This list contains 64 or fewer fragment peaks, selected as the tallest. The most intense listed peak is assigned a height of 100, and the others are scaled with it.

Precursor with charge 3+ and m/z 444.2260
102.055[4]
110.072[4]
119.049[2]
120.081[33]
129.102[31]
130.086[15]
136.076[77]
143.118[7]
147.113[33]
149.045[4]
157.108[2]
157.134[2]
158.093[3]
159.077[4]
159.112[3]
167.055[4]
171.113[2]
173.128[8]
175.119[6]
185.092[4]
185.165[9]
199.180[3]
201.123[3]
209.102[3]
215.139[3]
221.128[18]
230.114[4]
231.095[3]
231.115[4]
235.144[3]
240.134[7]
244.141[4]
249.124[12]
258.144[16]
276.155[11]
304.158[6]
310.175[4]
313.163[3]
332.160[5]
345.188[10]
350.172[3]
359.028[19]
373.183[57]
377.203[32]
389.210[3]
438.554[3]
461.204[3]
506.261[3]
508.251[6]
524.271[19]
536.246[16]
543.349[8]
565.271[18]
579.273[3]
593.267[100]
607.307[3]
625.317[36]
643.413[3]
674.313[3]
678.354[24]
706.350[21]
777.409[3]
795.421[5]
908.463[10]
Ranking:
#1 RSEYGLTFTEK: 0.99
Modifications: none | Elemental formula: C59H91N15O20 | Monoisotopic mass: 1329.6565 Da | Error: -0.2 ppm | Share of listed intensity explained: 83% | Bond coverage: 9 of 10 | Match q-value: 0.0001 | Residues whose order the peaks leave open: R1-S2
Peak annotations:
102.06,immonium E
120.08,immonium F
129.10,y1-18
130.09,y1-17
136.08,immonium Y
143.12,GL-28 internal
147.11,y1
171.11,GL internal
215.14,LT internal
221.13,TF-28 internal
231.12,TF-18 internal
244.14,b2
249.12,TF internal
258.14,y2-18
276.16,y2
304.16,y5-18^2
313.16,y5^2
332.16,TFT-18 internal
345.19,a3
350.17,TFT internal
373.18,b3
377.20,y3
389.21,y7-18^2
438.55,precursor-17^3
506.26,y4-18
508.25,a4
524.27,y4
536.25,b4
565.27,a5
579.27,y10-17^2
593.27,b5
607.31,y5-18
625.32,y5
678.35,a6
706.35,b6
777.41,y7-18
795.42,y7

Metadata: The sample was obtained from Danio rerio. Experimental condition: material: larval heads. Digested with trypsin. Note that the instrument was Q Exactive. Processing: isotope clusters collapsed and converted to charge 1; other peaks left as measured.